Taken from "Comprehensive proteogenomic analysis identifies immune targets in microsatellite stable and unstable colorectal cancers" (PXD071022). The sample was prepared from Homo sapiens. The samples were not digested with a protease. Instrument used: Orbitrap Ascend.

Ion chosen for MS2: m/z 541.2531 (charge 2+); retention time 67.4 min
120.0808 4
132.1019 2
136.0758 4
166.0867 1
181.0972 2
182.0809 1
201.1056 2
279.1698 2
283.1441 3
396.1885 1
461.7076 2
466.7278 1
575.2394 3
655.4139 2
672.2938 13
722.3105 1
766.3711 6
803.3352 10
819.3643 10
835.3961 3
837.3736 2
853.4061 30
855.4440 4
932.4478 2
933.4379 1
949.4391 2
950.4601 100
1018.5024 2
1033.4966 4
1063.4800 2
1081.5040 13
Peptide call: MPSSREDFL - firm
PTMs: none; Chemical formula: C46H72N12O16S; Monoisotopic mass: 1080.4910 Da; Mass error: +0.6 ppm; Intensity explained: 80%; Cleavages seen: 5 of 8; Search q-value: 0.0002; Protein match: Zinc finger protein 217 (ZNF217, O75362); Protein's organism: Homo sapiens
Annotated peaks:
120.0808 4 imm(F)
132.1019 2 y1
136.0758 4 unassigned
166.0867 1 unassigned
181.0972 2 unassigned
182.0809 1 unassigned
201.1056 2 a2
279.1698 2 y2
283.1441 3 unassigned
396.1885 1 unassigned
461.7076 2 unassigned
466.7278 1 y8-H2O²⁺
575.2394 3 unassigned
655.4139 2 unassigned
672.2938 13 PSSRED internal
722.3105 1 unassigned
766.3711 6 y6
803.3352 10 b7
819.3643 10 unassigned
835.3961 3 y7-H2O
837.3736 2 unassigned
853.4061 30 y7
855.4440 4 unassigned
932.4478 2 y8-H2O
933.4379 1 y8-NH3
949.4391 2 unassigned
950.4601 100 y8
1018.5024 2 unassigned
1033.4966 4 unassigned
1063.4800 2 unassigned
1081.5040 13 prec